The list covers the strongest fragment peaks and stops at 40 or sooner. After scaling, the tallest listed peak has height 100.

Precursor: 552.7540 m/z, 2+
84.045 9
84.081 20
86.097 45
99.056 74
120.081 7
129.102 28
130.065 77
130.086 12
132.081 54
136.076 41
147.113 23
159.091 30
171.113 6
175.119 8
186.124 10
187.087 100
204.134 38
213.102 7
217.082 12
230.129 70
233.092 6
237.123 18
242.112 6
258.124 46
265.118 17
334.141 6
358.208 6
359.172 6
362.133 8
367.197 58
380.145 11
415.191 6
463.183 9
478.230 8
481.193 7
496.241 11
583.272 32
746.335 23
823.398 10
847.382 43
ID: AWTYSEYGK 99%
Mods: none
Molecular formula: C52H69N11O16
Theoretical neutral mass: 1103.4924 Da
Precursor error: +1.0 ppm
Share of listed intensity explained: 58%
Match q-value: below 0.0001
Residues the ladder does not order: A1-W2
Annotated peaks: Imm-E-H2O = 84.045, Imm-K-NH3 = 84.081, y1-H2O = 129.102, y1-NH3 = 130.086, Imm-Y = 136.076, y1 = 147.113, Imm-W = 159.091, y2-H2O = 186.124, y2 = 204.134, internal SE = 217.082, a2 = 230.129, internal TY-CO = 237.123, b2 = 258.124, internal TY = 265.118, b3 = 359.172, internal YSE-H2O = 362.133, y3 = 367.197, internal YSE = 380.145, y7-H2O²⁺ = 415.191, y4-H2O = 478.230, internal TYSE = 481.193, y4 = 496.241, y5 = 583.272, y6 = 746.335, y7 = 847.382

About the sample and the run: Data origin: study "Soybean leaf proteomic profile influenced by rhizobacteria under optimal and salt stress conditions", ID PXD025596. Taxon: Glycine max. Conditions of this sample: material: leaf; setting: growth chamber, vermiculite; time: 28 days after planting. Digest: trypsin. Spectrometer: Q Exactive HF.